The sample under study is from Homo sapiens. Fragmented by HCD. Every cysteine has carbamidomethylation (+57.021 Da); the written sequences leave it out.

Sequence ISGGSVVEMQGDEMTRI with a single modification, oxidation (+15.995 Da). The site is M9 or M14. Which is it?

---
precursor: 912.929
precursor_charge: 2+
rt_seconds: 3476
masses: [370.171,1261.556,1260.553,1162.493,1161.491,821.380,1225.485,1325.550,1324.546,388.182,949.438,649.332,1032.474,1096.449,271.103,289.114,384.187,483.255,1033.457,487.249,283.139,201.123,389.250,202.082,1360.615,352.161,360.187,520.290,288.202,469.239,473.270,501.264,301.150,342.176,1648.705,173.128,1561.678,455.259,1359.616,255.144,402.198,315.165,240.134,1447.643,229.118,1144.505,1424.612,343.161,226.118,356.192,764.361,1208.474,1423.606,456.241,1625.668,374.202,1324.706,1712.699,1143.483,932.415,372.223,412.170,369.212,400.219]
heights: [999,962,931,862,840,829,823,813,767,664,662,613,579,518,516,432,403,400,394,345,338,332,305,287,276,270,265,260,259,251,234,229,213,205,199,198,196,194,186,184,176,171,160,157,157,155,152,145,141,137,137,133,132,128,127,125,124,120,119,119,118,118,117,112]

The modified site is M9, giving ISGGSVVEM[Oxidation]QGDEMTRI. Checked against y5+ at 649.332, y7+ at 821.380 and y8+ at 949.438: M9 fits, no fit for M14.

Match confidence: very high
Fragment ions: a2+ (173.128) | b2+ (201.123) | int(SGG) (202.082) | b3-H2O+ (240.134) | y2+ (288.202) | int(SGGS) (289.114) | int(GGSV) (301.150) | b4+ (315.165) | y3-NH3+ (372.223) | a5+ (374.202) | b5-H2O+ (384.187) | y3+ (389.250) | b5+ (402.198) | a6+ (473.270) | b6-H2O+ (483.255) | b6+ (501.264) | y4+ (520.290) | y5+ (649.332) | y6+ (764.361) | y7+ (821.380) | y8-NH3+ (932.415) | y8+ (949.438) | y9-CH4SO+ (1032.474)